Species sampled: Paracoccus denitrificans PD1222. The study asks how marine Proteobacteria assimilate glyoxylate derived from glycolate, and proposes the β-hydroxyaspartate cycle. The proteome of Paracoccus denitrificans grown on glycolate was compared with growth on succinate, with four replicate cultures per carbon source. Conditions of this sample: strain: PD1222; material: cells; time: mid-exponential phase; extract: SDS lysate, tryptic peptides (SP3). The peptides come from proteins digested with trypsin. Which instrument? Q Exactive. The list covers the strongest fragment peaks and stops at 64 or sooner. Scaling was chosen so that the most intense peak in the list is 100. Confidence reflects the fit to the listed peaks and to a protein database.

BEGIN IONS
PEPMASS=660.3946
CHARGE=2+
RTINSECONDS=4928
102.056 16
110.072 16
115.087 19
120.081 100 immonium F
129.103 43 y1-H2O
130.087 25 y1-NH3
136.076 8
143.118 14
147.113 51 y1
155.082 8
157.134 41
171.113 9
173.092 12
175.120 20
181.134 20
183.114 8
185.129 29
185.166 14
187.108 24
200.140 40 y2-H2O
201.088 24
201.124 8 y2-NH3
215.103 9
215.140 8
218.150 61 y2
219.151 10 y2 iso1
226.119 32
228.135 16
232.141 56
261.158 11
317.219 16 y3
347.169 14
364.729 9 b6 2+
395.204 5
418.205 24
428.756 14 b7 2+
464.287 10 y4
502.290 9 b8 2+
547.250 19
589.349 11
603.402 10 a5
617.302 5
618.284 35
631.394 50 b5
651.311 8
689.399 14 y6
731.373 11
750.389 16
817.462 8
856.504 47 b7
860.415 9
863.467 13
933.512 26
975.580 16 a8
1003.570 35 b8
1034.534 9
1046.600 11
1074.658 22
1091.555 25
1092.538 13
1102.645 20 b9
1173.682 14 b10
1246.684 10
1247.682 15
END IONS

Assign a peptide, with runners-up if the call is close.
RLFTLPQFVAK
Estimated probability: 0.99